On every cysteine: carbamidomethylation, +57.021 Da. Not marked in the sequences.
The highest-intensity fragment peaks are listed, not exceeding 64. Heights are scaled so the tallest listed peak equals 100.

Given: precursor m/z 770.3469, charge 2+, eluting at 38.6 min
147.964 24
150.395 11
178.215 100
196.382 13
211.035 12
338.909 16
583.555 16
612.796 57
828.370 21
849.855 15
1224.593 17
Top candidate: GEEPGK[+114.0429]SCGYSVR (confidence 0.60)
Measured neutral mass: 1538.679 Da
Explained peaks:
mz,ion
828.37,y7
1224.59,y10
612.80,y10++

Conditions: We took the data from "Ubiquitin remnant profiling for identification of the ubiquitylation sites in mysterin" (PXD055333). Species: Homo sapiens. The study maps ubiquitylation sites in the ubiquitin ligase mysterin by ubiquitin remnant (K-ε-GG) profiling. HEK293T cells transiently expressed FLAG-tagged wild-type mysterin or its RING finger, RZ finger, ATPase, or combined mutants, or an empty mock control, each in duplicate. Sample conditions: strain: HEK293T; material: cells; genotype: mysterin ATPase mutant (K2426A/K2775A) overexpression; extract: K-ε-GG ubiquitin remnant peptide enrichment. Digestion enzyme: trypsin. Precursors were fragmented using HCD; instrument: Orbitrap Fusion Lumos.